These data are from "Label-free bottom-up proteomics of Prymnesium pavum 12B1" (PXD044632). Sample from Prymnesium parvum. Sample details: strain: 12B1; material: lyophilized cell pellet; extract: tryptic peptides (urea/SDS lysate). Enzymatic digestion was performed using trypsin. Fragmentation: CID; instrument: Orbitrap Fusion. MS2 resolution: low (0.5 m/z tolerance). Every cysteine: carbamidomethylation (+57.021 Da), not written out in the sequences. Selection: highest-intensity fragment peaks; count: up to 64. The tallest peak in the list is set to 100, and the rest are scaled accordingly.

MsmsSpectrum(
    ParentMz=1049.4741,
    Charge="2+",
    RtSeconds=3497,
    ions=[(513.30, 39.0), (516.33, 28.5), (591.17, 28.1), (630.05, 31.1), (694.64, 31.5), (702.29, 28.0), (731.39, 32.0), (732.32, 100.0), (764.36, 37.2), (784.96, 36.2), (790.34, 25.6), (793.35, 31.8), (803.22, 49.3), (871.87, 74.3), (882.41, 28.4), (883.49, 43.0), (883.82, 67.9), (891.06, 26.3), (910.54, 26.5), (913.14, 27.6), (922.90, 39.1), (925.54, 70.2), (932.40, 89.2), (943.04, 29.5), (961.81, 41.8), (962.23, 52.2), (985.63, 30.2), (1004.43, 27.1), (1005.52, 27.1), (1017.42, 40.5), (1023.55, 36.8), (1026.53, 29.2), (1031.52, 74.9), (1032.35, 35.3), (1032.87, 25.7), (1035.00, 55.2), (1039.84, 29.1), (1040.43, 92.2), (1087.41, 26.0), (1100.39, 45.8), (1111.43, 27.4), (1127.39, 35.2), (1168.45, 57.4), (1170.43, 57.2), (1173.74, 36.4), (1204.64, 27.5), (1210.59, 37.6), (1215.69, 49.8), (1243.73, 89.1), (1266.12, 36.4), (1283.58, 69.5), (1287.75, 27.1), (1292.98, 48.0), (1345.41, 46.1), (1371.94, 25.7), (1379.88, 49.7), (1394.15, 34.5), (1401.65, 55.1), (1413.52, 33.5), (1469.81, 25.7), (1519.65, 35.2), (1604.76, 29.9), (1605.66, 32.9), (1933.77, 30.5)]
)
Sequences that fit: {"SVELEADADGGEPVVHCTGR": 0.99}
Theoretical neutral mass: 2096.9433 Da; Precursor mass error: -4.6 ppm; Share of listed intensity explained: 16%; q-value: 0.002; Protein: Uncharacterized protein (AB1Y20_013583, A0AB34IFI7); Species: Prymnesium parvum
Ions assigned: 1040.43 -> parent-H2O^2+ | 925.54 -> y8 | 1283.58 -> y12 | 1168.45 -> y11 | 1605.66 -> b16 | 630.05 -> y5 | 1026.53 -> b11-H2O | 1111.43 -> y10 | 1469.81 -> y14